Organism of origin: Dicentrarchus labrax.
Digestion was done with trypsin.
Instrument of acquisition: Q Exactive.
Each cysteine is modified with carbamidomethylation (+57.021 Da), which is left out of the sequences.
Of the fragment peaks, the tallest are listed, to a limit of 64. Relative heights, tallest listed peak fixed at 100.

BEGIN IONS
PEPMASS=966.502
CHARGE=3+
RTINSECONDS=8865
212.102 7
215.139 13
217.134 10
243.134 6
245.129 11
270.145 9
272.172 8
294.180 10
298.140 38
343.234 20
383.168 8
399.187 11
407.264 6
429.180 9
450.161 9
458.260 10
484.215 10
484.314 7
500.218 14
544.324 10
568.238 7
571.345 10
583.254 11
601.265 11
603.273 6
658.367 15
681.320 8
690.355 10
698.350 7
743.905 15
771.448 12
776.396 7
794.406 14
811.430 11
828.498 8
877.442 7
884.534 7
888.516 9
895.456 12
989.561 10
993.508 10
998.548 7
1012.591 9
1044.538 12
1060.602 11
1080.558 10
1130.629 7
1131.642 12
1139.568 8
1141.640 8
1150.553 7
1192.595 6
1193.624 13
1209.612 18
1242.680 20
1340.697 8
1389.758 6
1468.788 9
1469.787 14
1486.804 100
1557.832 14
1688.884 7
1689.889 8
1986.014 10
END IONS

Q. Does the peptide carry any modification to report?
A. Modifications to report: none.

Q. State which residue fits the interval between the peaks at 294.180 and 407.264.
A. The residue matching the gap of 113.084 is leucine or isoleucine (L/I), residue mass 113.084.

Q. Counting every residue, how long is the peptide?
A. Length: 26 residues.

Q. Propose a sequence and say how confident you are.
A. GPNNTTLITPAEMAPFTEQLLNHLFK, probability 99%

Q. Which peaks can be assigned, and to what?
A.
294.18: y2
407.26: y3
544.32: y4
658.37: y5
771.45: y6
884.53: y7
1012.59: y8
1141.64: y9
1242.68: y10
1389.76: y11
1486.80: y12
743.91: y12²⁺
1557.83: y13
1688.88: y14
1986.01: y17
993.51: y17²⁺
383.17: b4
484.22: b5
698.35: b7
811.43: b8
1080.56: b11
1209.61: b12
1468.79: y12-H2O
1469.79: y12-NH3
568.24: b6-NH3
681.32: b7-NH3
794.41: b8-NH3
895.46: b9-NH3
1192.60: b12-NH3
212.10: PN internal
215.14: TL internal
217.13: PF-CO internal
245.13: PF internal
270.15: TPA internal
298.14: PAE internal
399.19: TPAE internal
429.18: PAEM internal
500.22: PAEMA internal
603.27: PFTEQ internal
1689.89: y14 isotope

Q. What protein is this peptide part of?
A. Exportin-2 (A0A8C4HZ24), residues 478 to 503 (not unique: other genes encoding it, 1).

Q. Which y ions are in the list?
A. y2, y3, y4, y5, y6, y7, y8, y9, y10, y11, y12, y13, y14 and y17.

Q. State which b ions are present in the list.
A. b4, b5, b7, b8, b11 and b12.

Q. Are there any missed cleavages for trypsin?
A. There are none.